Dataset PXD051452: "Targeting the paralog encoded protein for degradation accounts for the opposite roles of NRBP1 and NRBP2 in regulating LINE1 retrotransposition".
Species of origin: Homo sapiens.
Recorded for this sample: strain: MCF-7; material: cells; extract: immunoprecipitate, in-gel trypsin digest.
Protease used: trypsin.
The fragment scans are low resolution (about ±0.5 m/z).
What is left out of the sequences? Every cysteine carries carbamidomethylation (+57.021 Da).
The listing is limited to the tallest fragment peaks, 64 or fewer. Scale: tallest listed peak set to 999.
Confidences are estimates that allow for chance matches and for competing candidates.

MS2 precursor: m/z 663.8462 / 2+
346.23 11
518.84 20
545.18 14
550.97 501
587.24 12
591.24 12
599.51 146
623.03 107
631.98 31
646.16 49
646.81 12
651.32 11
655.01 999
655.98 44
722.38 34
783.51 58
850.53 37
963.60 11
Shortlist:
1. EPHLQSM[Oxidation]LSLR (very high, 99%)
Modifications: oxidation on M7
Calculated monoisotopic mass: 1325.6762 Da
Bonds covered: 4 of 10
Source protein: Protein TANC2 (TANC2, Q9HCD6)
Protein's organism: Homo sapiens
Stretches of unproven order: H3-L4, S6-R11
Identified fragments:
ion	m/z
y6	722.38
y7	850.53
y9^2+	550.97
y10^2+	599.51
b3-H2O	346.23
prec-H2O^2+	655.01